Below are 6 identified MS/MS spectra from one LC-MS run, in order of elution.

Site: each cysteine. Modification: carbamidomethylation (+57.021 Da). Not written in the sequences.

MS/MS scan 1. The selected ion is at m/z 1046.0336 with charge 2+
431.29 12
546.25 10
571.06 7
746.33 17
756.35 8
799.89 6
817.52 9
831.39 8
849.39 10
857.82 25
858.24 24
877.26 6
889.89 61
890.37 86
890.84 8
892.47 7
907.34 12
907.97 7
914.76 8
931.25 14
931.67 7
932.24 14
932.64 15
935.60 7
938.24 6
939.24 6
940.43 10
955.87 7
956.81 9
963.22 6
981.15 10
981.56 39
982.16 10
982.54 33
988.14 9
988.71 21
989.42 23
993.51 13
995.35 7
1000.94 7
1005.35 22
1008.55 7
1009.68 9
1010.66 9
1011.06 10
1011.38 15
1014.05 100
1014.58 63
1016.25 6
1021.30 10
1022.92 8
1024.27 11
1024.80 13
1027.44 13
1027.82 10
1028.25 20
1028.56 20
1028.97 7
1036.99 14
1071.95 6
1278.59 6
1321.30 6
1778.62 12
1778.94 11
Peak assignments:
431.29 y3+
546.25 y4+
746.33 y6+
817.52 y7+
1005.35 y9+
1278.59 y12+
1778.62 y16+
890.37 y16++
1036.99 precursor-H2O++
Rank 1: NVVPM(ox)QQSSVTSASLDKQR
Match confidence: firm, 99%
Other contenders: n/a

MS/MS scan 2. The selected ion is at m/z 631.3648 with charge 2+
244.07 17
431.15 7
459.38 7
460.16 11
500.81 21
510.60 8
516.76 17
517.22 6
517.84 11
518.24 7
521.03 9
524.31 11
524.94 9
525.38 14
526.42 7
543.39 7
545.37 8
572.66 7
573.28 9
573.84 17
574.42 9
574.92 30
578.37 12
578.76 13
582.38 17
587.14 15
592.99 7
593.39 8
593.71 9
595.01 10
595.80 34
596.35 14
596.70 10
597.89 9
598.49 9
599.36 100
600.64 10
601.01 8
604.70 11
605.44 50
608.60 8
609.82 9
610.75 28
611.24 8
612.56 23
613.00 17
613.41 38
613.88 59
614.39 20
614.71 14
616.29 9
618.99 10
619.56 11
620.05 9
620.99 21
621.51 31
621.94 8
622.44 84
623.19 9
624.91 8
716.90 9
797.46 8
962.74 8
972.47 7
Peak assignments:
459.38 y5+
524.31 y10++
574.92 y11++
622.44 precursor-H2O++
Rank 1: ITEAM(ox)KLVAAAK
Match confidence: good, 90%
Other contenders: n/a

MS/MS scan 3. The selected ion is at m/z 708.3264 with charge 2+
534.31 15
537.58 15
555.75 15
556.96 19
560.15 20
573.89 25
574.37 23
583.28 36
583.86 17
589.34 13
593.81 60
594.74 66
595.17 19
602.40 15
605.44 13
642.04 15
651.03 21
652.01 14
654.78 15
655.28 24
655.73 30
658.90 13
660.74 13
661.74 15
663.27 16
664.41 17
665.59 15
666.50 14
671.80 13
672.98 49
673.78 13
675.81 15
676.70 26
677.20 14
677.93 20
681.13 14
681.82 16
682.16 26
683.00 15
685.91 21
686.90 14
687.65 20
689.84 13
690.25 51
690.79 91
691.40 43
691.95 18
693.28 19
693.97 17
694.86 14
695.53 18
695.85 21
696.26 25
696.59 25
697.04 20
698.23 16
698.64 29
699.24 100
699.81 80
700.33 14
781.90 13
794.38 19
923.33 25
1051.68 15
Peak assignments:
794.38 y7+
923.33 y8+
1051.68 y10+
583.28 y11++
699.24 precursor-H2O++
Rank 1: SYNGAEYNDVVGK
Match confidence: good, 90%
Other contenders: n/a

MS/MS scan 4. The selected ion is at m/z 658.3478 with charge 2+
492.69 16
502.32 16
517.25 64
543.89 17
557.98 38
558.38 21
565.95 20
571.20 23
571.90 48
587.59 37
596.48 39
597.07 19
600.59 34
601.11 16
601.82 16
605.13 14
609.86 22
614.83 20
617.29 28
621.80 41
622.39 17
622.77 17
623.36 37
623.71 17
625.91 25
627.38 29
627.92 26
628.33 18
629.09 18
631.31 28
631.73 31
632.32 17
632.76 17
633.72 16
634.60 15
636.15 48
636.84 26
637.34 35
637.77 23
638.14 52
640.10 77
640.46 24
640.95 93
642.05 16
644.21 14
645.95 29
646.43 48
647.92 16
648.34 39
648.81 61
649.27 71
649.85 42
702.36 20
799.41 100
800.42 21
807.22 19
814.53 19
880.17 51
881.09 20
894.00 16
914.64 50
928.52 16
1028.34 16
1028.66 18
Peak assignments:
502.32 y4+
702.36 y6+
799.41 y7+
914.64 y8+
1028.66 y9+
517.25 b5+
814.53 b8+
649.27 precursor-H2O++
800.42 y7+ isotope
Rank 1: SSINDPSILDVR
Match confidence: firm, 99%
Other contenders: n/a

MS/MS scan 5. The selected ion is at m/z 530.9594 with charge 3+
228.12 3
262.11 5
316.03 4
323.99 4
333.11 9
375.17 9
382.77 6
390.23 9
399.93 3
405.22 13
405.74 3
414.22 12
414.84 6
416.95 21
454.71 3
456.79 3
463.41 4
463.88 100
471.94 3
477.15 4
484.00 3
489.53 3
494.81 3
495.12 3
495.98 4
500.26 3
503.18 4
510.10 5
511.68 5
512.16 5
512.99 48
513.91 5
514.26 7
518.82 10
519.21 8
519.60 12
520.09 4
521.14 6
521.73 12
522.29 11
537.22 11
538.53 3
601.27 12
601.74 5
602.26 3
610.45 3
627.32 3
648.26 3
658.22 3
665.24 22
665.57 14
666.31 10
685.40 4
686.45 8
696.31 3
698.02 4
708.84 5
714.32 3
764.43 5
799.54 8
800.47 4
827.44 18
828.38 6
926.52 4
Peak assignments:
390.23 y3+
537.22 y4+
665.24 y5+
333.11 y5++
764.43 y6+
382.77 y6++
627.32 b5+
714.32 b6+
827.44 b7+
414.22 b7++
926.52 b8+
463.88 b8++
601.27 b10++
648.26 y5-NH3+
696.31 b6-H2O+
405.22 b7-H2O++
518.82 b9-H2O++
828.38 b7+ isotope
Rank 1: RLDLESLVQFNTR
Match confidence: firm, 99%
Other contenders: n/a

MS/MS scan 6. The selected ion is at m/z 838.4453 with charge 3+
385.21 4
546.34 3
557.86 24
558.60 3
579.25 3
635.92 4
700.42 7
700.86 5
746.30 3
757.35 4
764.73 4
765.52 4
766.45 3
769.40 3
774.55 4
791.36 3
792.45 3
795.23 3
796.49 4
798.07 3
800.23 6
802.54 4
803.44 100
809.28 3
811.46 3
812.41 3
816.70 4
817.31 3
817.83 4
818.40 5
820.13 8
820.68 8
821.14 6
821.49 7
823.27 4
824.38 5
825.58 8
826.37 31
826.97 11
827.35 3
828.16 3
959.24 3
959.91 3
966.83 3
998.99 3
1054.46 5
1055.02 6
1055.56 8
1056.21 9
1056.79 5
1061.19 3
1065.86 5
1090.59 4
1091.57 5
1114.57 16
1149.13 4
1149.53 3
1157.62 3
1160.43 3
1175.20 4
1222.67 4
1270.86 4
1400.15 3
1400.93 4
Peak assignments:
769.40 y6+
1114.57 y9+
557.86 y9++
1157.62 b11+
1270.86 b12+
635.92 b12++
700.42 b13++
Rank 1: GVITLIFDKAVLEPTFCPMYAK
Match confidence: good, 90%
Other contenders: n/a

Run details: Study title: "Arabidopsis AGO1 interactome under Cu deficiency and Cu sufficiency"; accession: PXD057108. The material is from Arabidopsis thaliana. The digest was prepared with trypsin. Peptides were fragmented with CID and the spectra were recorded on Orbitrap Fusion. Low-resolution MS/MS; allow 0.5 m/z on fragment masses.